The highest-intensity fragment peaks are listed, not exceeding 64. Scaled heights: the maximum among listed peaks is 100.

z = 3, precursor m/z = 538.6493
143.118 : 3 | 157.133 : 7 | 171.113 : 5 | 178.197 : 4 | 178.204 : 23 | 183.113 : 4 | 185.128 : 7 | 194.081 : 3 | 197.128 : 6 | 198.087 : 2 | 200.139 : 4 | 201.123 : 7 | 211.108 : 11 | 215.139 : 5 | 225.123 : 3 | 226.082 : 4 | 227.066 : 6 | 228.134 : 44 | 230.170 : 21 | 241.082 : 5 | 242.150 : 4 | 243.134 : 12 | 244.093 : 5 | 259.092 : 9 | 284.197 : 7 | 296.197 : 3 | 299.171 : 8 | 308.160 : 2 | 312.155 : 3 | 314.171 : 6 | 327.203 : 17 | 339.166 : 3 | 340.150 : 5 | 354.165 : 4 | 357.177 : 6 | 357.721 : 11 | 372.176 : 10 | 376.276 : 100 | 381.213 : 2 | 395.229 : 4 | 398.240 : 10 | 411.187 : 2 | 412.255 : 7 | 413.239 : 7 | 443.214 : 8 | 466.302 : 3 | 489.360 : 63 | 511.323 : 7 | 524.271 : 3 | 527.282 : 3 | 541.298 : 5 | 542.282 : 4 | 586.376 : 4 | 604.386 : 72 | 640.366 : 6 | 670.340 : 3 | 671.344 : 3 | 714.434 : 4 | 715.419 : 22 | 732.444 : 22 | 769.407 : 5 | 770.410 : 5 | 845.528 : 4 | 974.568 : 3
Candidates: {"VQVALEELQDLK(+229.16)": "firm, 99%"}
Modified residues: a TMT 6/10/11-plex tag on K12
Chemical formula: C69[13C]4H125N16[15N]O23
Theoretical neutral mass: 1612.9239 Da
Precursor error: +1.4 ppm
Intensity explained: 84%
Cleavages seen: 10 of 11
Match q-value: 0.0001
Order not fixed by the main ion series: V1-Q2
Ions assigned: 376.28 -> y_1 | 489.36 -> y_2 | 604.39 -> y_3 | 732.44 -> y_4 | 845.53 -> y_5 | 974.57 -> y_6 | 228.13 -> b_2 | 327.20 -> b_3 | 398.24 -> b_4 | 511.32 -> b_5 | 640.37 -> b_6 | 769.41 -> b_7 | 586.38 -> y_3-H2O | 714.43 -> y_4-H2O | 715.42 -> y_4-NH3 | 357.72 -> y_4-H2O^2 | 211.11 -> b_2-NH3 | 381.21 -> b_4-NH3 | 200.14 -> a_2 | 143.12 -> internal VA-CO | 157.13 -> internal AL-CO | 171.11 -> internal VA | 185.13 -> internal AL | 215.14 -> internal LE-CO | 225.12 -> internal LE-H2O | 241.08 -> internal EE-H2O | 242.15 -> internal LQ | 243.13 -> internal LE | 244.09 -> internal QD | 259.09 -> internal EE | 284.20 -> internal VAL | 299.17 -> internal QVA | 314.17 -> internal ALE | 354.17 -> internal LEE-H2O | 357.18 -> internal LQD | 372.18 -> internal LEE | 412.26 -> internal QVAL | 413.24 -> internal VALE | 443.21 -> internal ALEE | 230.17 -> whole tag

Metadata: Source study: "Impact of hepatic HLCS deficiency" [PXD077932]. Organism of origin: Mus musculus. Proteins were digested with trypsin. How were the spectra acquired? On Orbitrap Fusion Lumos, using HCD.